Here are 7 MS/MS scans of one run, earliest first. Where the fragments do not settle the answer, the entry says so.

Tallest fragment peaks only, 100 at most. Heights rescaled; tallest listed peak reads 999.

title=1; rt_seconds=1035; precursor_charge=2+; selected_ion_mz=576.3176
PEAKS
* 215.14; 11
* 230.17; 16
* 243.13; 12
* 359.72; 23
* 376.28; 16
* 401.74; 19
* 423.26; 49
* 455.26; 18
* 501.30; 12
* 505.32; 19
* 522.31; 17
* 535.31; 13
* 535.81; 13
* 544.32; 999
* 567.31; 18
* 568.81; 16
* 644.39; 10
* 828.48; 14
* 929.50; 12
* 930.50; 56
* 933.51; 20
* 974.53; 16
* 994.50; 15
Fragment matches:
215.14: a2
230.17: whole tag
243.13: b2
376.28: y1
423.26: y5-CH4SO++
455.26: y5++
505.32: y2
544.32: parent-CH4SO++
567.31: parent-H2O++
644.39: y3-NH3
Shortlist:
  IETM(ox)REK(tmt) (low, 60%)
Precursor neutral mass: 1150.621 Da

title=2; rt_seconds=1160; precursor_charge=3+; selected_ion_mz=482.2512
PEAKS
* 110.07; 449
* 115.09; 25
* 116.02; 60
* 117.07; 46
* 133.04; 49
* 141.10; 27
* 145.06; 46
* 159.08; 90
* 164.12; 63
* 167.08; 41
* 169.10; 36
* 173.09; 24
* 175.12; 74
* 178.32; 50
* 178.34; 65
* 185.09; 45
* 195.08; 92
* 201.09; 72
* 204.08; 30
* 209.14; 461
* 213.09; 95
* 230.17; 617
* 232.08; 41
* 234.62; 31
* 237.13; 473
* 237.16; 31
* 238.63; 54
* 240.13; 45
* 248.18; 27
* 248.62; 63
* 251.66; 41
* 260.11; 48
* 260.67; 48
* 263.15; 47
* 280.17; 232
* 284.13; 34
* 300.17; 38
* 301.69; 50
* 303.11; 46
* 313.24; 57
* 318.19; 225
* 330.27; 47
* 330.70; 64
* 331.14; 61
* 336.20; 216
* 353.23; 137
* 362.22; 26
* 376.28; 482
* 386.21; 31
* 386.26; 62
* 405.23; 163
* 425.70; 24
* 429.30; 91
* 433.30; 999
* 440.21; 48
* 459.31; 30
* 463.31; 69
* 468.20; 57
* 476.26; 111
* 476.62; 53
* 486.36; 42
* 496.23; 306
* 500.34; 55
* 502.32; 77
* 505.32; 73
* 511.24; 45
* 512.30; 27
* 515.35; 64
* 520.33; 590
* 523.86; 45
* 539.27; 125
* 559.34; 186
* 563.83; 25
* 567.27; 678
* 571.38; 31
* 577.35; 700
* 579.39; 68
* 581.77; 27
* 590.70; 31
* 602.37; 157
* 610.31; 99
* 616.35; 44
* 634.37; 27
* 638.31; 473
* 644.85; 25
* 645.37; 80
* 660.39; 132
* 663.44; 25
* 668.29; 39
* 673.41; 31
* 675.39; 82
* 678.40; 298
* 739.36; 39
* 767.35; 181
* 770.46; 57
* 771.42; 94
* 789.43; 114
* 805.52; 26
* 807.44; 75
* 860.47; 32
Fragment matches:
110.07: H immonium
117.07: int(GS-CO)
133.04: C(cam) immonium
145.06: int(GS)
159.08: int(TG)
173.09: int(AE-CO)
201.09: int(AE)
204.08: int(C(cam)A-CO)
209.14: a2
230.17: whole tag
232.08: int(C(cam)A)
237.13: b2
248.62: b4++
251.66: y3-H2O++
260.11: int(VC(cam))
260.67: y3++
280.17: y4-H2O++
303.11: int(C(cam)AA)
318.19: b3-H2O
330.70: y5-H2O++
331.14: int(VC(cam)A)
336.20: b3
376.28: y1
425.70: b8-H2O++
433.30: y2
496.23: b4
502.32: y3-H2O
520.33: y3
559.34: y4-H2O
567.27: b5
577.35: y4
610.31: a6
638.31: b6
660.39: y5-H2O
678.40: y5
739.36: a7
767.35: b7
789.43: y6-H2O
807.44: y6
860.47: y7-H2O
Shortlist:
  HVVC(cam)AAETGSGK(tmt) (high, 99%)
Elemental formula: C57[13C]4H102N17[15N]O20S
Theoretical neutral mass: 1443.7343 Da
Precursor mass error: -1.8 ppm
Source protein: Probable ATP-dependent RNA helicase DDX28 (DDX28, Q9NUL7)
Position in protein: 167-178
Species: Homo sapiens
Precursor neutral mass: 1443.732 Da
Order not shown by the fragments: H1-V2

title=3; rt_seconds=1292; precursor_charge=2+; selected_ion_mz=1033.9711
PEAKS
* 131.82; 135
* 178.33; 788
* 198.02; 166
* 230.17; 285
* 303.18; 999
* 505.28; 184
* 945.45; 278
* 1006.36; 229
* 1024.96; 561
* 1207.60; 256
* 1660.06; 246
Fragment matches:
230.17: whole tag
303.18: y2
505.28: b3
945.45: b7
1024.96: parent-NH3++
Shortlist:
  (tmt)-STSHTSDFNPNSGSDQR selected as M+1 (low, 60%)
Precursor neutral mass: 2065.928 Da (M+1 peak)

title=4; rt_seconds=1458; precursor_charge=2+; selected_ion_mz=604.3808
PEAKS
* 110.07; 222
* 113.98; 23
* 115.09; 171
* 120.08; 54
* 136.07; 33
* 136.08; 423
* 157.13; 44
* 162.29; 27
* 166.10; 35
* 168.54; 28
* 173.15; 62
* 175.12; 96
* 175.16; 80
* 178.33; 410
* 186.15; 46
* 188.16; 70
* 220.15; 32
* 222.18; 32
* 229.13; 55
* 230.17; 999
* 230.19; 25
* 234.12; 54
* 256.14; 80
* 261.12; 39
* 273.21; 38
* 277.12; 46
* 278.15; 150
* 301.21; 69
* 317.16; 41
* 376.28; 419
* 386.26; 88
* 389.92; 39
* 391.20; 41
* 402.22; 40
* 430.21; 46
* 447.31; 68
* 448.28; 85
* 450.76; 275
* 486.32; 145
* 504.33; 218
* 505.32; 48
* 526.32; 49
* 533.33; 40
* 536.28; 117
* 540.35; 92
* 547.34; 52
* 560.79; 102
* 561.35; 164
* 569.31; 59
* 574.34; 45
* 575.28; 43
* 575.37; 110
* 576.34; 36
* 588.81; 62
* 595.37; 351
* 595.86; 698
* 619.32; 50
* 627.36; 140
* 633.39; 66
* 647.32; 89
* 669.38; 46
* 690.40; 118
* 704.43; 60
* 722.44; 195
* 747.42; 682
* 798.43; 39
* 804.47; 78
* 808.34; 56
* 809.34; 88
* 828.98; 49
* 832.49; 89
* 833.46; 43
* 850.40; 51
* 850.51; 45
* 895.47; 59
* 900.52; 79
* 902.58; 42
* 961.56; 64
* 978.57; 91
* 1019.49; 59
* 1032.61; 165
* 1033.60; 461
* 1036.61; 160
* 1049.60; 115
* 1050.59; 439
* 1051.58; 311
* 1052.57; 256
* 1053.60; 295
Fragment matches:
120.08: F immonium
230.17: whole tag
376.28: y1
447.31: y2
486.32: b2
504.33: y3
540.35: y6++
575.37: y4
595.37: parent-H2O++
595.86: parent-NH3++
633.39: b3
704.43: b4
722.44: y5
832.49: b6
Shortlist:
  QK(tmt)FAGAK(tmt) (high, 99%)
Elemental formula: C50[13C]8H96N12[15N]2O13
Theoretical neutral mass: 1206.7490 Da
Precursor mass error: -1.6 ppm
Source protein: ADP-ribosylation factor GTPase-activating protein 2 (ARFGAP2, Q8N6H7)
Position in protein: 423-429
Species: Homo sapiens
Precursor neutral mass: 1206.747 Da
Order not shown by the fragments: none

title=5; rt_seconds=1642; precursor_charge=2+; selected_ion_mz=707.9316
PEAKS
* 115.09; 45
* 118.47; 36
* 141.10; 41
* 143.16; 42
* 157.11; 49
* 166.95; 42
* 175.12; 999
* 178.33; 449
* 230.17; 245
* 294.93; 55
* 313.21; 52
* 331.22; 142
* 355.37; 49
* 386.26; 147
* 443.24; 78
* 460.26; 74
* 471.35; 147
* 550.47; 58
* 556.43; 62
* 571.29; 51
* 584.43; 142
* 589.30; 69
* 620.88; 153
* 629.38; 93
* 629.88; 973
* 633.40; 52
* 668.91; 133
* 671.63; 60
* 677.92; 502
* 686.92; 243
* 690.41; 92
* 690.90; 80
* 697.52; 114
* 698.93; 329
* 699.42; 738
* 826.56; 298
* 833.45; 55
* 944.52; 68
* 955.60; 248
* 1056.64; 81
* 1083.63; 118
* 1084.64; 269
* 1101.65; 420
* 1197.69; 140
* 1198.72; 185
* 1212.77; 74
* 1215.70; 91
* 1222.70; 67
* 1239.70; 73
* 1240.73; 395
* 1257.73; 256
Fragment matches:
157.11: y1-H2O
175.12: y1
230.17: whole tag
313.21: y2-H2O
331.22: y2
443.24: y3-NH3
460.26: y3
471.35: b2
556.43: a3
571.29: y4-H2O
584.43: b3
589.30: y4
620.88: b8++
697.52: b4
698.93: parent-H2O++
699.42: parent-NH3++
826.56: b5
944.52: y7
955.60: b6
1084.64: b7
1240.73: b8
Shortlist:
  LK(tmt)LLEEERR (high, 99%)
Elemental formula: C59[13C]4H112N17[15N]O18
Theoretical neutral mass: 1413.8507 Da
Precursor mass error: -1.4 ppm
Source protein: ATP-binding cassette sub-family F member 1 (ABCF1, Q8NE71)
Position in protein: 388-396
Species: Homo sapiens
Precursor neutral mass: 1413.849 Da
Order not shown by the fragments: L1-K2

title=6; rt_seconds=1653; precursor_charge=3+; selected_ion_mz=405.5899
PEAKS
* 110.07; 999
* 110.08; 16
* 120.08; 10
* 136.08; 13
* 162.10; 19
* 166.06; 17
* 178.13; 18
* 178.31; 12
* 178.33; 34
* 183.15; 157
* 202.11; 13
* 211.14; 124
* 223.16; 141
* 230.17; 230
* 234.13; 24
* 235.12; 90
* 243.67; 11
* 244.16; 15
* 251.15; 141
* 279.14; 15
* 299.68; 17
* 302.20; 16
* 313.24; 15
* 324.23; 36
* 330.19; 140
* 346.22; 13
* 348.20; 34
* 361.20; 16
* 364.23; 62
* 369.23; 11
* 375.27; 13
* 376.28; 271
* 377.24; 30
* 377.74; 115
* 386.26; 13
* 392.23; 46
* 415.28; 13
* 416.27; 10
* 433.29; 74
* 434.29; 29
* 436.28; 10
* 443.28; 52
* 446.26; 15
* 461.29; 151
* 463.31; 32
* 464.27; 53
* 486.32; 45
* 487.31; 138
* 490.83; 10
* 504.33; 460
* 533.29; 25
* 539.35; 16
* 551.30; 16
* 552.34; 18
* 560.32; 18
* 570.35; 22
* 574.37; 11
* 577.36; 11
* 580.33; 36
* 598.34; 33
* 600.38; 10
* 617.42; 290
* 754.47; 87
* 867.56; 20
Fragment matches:
110.07: H immonium
183.15: int(PL-CO)
211.14: int(PL)
223.16: int(LH-CO)
230.17: whole tag
235.12: b2
244.16: y2-NH3++
251.15: int(LH)
299.68: b5++
324.23: int(PLL)
330.19: b3-H2O
348.20: b3
364.23: int(LLH)
369.23: y4-NH3++
376.28: y1
377.74: y4++
433.29: a4
434.29: y5++
443.28: b4-H2O
461.29: b4
486.32: y2-H2O
487.31: y2-NH3
490.83: y6++
504.33: y2
539.35: y7++
570.35: a5
574.37: int(PLLHI)
580.33: b5-H2O
598.34: b5
617.42: y3
754.47: y4
867.56: y5
Shortlist:
  HPLLHIQK(tmt) (high, 99%)
Elemental formula: C54[13C]4H96N15[15N]O12
Theoretical neutral mass: 1213.7498 Da
Precursor mass error: -1.6 ppm
Source protein: Endoplasmic reticulum resident protein 44 (ERP44, Q9BS26)
Position in protein: 306-313
Species: Homo sapiens
Precursor neutral mass: 1213.748 Da
Order not shown by the fragments: none

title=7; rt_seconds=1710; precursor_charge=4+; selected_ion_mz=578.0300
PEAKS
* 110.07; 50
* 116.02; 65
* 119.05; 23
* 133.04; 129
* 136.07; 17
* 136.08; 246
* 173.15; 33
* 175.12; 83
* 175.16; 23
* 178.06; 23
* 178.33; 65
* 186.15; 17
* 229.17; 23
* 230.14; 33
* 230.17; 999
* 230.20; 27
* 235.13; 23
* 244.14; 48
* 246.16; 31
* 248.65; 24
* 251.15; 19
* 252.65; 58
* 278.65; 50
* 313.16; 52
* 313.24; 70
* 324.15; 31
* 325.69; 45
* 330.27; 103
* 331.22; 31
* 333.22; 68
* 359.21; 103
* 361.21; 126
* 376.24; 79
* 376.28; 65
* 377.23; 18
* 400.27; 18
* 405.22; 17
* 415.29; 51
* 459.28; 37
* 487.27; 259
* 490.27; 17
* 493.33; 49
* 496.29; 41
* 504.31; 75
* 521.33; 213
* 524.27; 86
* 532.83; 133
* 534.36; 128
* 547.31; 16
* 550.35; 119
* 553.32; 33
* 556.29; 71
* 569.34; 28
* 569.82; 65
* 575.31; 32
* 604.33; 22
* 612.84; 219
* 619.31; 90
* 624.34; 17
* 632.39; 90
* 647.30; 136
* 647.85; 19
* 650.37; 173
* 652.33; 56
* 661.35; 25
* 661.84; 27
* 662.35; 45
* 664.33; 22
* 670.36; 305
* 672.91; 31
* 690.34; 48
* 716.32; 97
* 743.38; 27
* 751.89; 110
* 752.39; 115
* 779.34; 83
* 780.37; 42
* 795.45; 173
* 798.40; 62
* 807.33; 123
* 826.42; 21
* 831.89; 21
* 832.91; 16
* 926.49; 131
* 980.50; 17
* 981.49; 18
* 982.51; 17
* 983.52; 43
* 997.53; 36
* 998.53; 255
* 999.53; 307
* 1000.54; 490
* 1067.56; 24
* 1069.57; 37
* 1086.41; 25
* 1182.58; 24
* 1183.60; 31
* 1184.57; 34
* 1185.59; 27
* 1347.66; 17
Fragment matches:
110.07: H immonium
133.04: C(cam) immonium
136.08: Y immonium
175.12: y1
230.17: whole tag
246.16: y2
248.65: y4++
325.69: y6++
331.22: a1
359.21: b1
405.22: int(PGHL)
459.28: a2
487.27: b2
504.31: y7++
532.83: y8++
553.32: y5
575.31: int(C(cam)GK(tmt))
604.33: y9-NH3++
612.84: y9++
619.31: a3
647.30: b3
650.37: y6
661.84: y10-NH3++
670.36: y10++
690.34: int(N(deam)C(cam)GK(tmt))
743.38: y11-NH3++
751.89: y11++
752.39: y11++ iso1
779.34: a4
807.33: b4
Shortlist:
  (tmt)-EQC(cam)C(cam)YN(deam)C(cam)GK(tmt)PGHLAR (high, 99%)
Elemental formula: C90[13C]8H155N27[15N]2O29S3
Theoretical neutral mass: 2308.0917 Da
Precursor mass error: -0.3 ppm
Source protein: CCHC-type zinc finger nucleic acid binding protein (CNBP, P62633)
Position in protein: 95-109
Species: Homo sapiens
Precursor neutral mass: 2308.091 Da
Order not shown by the fragments: H12-L13

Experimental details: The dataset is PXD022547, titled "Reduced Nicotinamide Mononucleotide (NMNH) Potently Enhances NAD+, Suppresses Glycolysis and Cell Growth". organism=Homo sapiens. Sample details: material: cultured cells. Digestion enzyme: trypsin. MS/MS on Orbitrap Fusion Lumos, fragmentation by HCD.